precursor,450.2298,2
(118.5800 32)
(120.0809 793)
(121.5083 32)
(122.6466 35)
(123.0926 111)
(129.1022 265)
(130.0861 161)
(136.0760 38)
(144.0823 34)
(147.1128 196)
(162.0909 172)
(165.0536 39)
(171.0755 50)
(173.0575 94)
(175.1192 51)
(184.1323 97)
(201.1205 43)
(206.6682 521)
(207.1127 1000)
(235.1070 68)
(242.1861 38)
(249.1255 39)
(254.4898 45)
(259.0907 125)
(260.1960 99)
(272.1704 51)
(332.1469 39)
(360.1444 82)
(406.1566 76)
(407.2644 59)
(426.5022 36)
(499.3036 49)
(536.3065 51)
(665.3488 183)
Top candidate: SFEEFLK - 99%
Modifications: none; Chemical formula: C43H62N8O13; Error: +1.6 ppm; Intensity explained: 65%; Cleavages seen: 5 of 6; Protein's organism: Pyrococcus furiosus; Neutral mass: 898.445 Da; Residues the ladder does not order: S1-F2
Fragment annotation:
m/z 120.0809: imm(F)
m/z 129.1022: y(1)-H2O
m/z 130.0861: y(1)-NH3
m/z 147.1128: y(1)
m/z 207.1127: a(2)
m/z 235.1070: b(2)
m/z 242.1861: y(2)-H2O
m/z 259.0907: internal EE
m/z 260.1960: y(2)
m/z 406.1566: internal FEE
m/z 407.2644: y(3)
m/z 536.3065: y(4)
m/z 665.3488: y(5)

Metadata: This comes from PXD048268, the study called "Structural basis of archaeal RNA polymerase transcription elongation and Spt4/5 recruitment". The sample material stems from Pyrococcus furiosus. Structure-function study of archaeal RNA polymerase and Spt4/5 in Pyrococcus furiosus. Affinity purification-mass spectrometry compared His-tagged RNA polymerase (rpoD-tagged strain) pulldowns with a His-tag-only control strain to identify interacting proteins, four replicates each. Sample details: material: His-tag affinity eluate from cell lysate; genotype: His-tagged rpoD (RNA polymerase subunit D); treatment: pulldown bait: His-tagged RNA polymerase; time: 12 hours growth; medium: half-strength SME with yeast extract, peptone, pyruvate; setting: 95 °C, anaerobic. The digesting enzyme was trypsin. Instrument used: Q Exactive HF.